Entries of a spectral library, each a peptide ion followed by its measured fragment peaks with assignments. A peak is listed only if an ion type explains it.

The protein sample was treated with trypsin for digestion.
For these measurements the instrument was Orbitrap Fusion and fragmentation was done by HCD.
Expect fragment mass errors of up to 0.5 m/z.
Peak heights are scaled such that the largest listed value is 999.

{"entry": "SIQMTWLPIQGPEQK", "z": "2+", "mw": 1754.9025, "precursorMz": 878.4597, "mzs": [130.1, 159.1, 173.1, 201.1, 329.2, 460.1, 501.3, 540.3, 543.4, 558.3, 559.3, 561.2, 669.3, 686.4, 687.3, 729.4, 769.6, 842.5, 860.4, 896.5, 897.5, 1009.6, 1010.6, 1195.7], "intensities": [101, 122, 177, 148, 299, 74, 130, 151, 110, 354, 99, 68, 104, 144, 70, 131, 68, 77, 85, 999, 578, 347, 168, 110], "assignment": ["y(1)-NH3", "immonium W", "a(2)", "b(2)", "b(3)", "b(4)", "y(4)", "y(5)-H2O", "b(5)-H2O", "y(5)", "y(5) isotope", "b(5)", "y(6)-NH3", "y(6)", "y(6) isotope", "b(6)-H2O", "y(13)-H2O++", "b(7)-H2O", "b(7)", "y(8)", "y(8) isotope", "y(9)", "y(9) isotope", "y(10)"]}
Estimated probability: 99%

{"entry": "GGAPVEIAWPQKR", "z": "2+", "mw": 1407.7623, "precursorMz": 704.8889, "mzs": [159.1, 175.1, 186.1, 354.2, 511.2, 528.3, 529.3, 612.6, 695.6, 714.5, 715.5, 785.5, 786.6, 898.6, 899.6, 960.5, 1027.7, 1028.6, 1126.9], "intensities": [252, 285, 181, 141, 260, 843, 349, 999, 188, 483, 184, 903, 523, 642, 272, 145, 630, 208, 159], "assignment": ["immonium W", "y(1)", "b(3)", "a(5)", "b(6)", "y(4)", "y(4) isotope", "y(10)++", "b(8)", "y(5)", "y(5) isotope", "y(6)", "y(6) isotope", "y(7)", "y(7) isotope", "b(10)-H2O", "y(8)", "y(8) isotope", "y(9)"]}
Estimated probability: 99%